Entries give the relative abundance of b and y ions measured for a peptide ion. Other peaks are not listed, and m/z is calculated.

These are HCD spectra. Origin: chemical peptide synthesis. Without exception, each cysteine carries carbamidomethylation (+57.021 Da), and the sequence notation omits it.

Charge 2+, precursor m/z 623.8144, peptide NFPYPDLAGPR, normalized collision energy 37
175.119	3	y1
262.119	5	b2
272.172	2	y2
329.193	7	y3
359.171	6	b3
363.201	14	y7++
400.230	8	y4
444.732	2	y8++
513.314	47	y5
628.341	10	y6
725.394	100	y7
888.457	15	y8
985.510	84	y9

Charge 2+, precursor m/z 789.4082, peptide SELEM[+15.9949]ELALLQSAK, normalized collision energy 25
147.113	7	y1
217.082	58	b2
218.150	11	y2
305.182	49	y3
330.166	34	b3
433.241	56	y4
459.209	27	b4
546.325	66	y5
560.308	24	y10++
606.244	15	b5
624.829	25	y11++
659.409	61	y6
681.371	66	y12++
730.446	100	y7
735.287	21	b6
745.892	2	y13++
843.530	65	y8
848.371	19	b7
919.408	26	b8
972.572	60	y9
1032.492	25	b9
1119.608	72	y10
1145.576	16	b10
1248.650	50	y11
1273.634	4	b11
1360.667	3	b12
1361.734	16	y12

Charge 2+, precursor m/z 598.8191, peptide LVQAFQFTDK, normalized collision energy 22
147.113	2	y1
213.160	60	b2
262.140	6	y2
341.218	37	b3
363.187	9	y3
393.195	3	y6++
412.255	15	b4
492.743	98	y8++
510.256	17	y4
542.277	18	y9++
559.324	5	b5
638.314	15	y5
687.382	4	b6
785.383	37	y6
834.451	2	b7
856.420	63	y7
935.499	2	b8
984.479	100	y8
1050.526	1	b9
1083.547	5	y9

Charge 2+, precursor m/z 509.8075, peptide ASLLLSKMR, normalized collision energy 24
159.076	7	b2
175.119	11	y1
261.147	2	y4++
272.160	27	b3
306.159	9	y2
317.689	2	y5++
374.231	32	y6++
385.245	32	b4
430.773	48	y7++
434.254	10	y3
474.289	31	y8++
498.329	9	b5
521.286	79	y4
634.370	100	y5
747.455	50	y6
844.496	2	b8
860.539	12	y7

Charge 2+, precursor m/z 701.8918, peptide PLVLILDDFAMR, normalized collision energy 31
175.119	7	y1
211.144	100	b2
310.213	76	b3
423.297	41	b4
524.265	16	y4
536.381	11	b5
639.292	16	y5
754.319	34	y6
867.403	78	y7
980.487	62	y8
1093.571	65	y9
1192.639	49	y10
1305.724	8	y11

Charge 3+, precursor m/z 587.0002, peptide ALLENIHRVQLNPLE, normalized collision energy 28
148.060	13	y1
185.128	4	b2
261.145	1	y2
358.197	3	y3
587.838	5	b10++
609.851	7	y10++
644.380	9	b11++
701.402	100	b12++
749.928	7	b13++
806.470	4	b14++

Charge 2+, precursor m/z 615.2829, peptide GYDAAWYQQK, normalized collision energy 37
147.113	17	y1
221.092	80	b2
275.171	33	y2
336.119	100	b3
376.690	2	y5++
403.230	22	y3
407.156	12	b4
566.293	71	y4
752.373	46	y5
823.410	31	y6
894.447	19	y7
1009.474	16	y8

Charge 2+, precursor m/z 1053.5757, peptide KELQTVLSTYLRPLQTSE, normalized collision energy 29
148.060	10	y1
258.145	13	b2
371.229	38	b3
499.287	29	b4
582.319	14	b10++
600.335	26	b5
674.336	49	y6
699.404	67	b6
812.488	39	b7
830.437	43	y7
886.009	27	b15++
899.520	21	b8
936.533	17	b16++
943.521	30	y8
980.049	46	b17++
1106.584	26	y9
1163.631	13	b10
1207.632	33	y10
1276.715	11	b11
1294.664	100	y11
1407.748	92	y12
1432.816	13	b12
1506.816	13	y13

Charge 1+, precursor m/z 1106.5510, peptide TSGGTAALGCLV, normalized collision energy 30
189.087	4	b2
231.170	14	y2
303.130	18	b4
391.201	25	y3
404.178	10	b5
448.222	10	y4
475.215	41	b6
546.252	100	b7
561.307	31	y5
632.344	35	y6
659.336	76	b8
703.381	6	y7
716.357	31	b9
804.428	6	y8
876.388	27	b10
989.472	10	b11

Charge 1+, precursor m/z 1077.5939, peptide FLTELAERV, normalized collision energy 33
261.160	54	b2
274.187	91	y2
362.207	28	b3
403.230	12	y3
474.267	16	y4
491.250	57	b4
587.351	100	y5
604.334	27	b5
675.371	19	b6
716.394	13	y6
804.414	10	b7
930.525	7	y8
960.515	63	b8

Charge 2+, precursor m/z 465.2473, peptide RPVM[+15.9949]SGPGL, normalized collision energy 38
132.102	17	y1
189.123	4	y2
250.636	14	b4++
254.161	14	b2
286.176	52	y3
294.152	7	b5++
322.663	10	b6++
343.198	5	y4
353.230	24	b3
371.189	2	b7++
500.265	14	b4
587.297	6	b5
644.318	100	b6
798.393	24	b8

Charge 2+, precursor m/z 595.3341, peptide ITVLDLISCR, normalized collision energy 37
175.119	18	y1
215.139	35	b2
314.207	10	b3
335.150	8	y2
422.182	38	y3
427.292	3	b4
535.266	41	y4
542.318	4	b5
648.350	93	y5
763.377	100	y6
876.461	87	y7
975.529	60	y8
1076.577	26	y9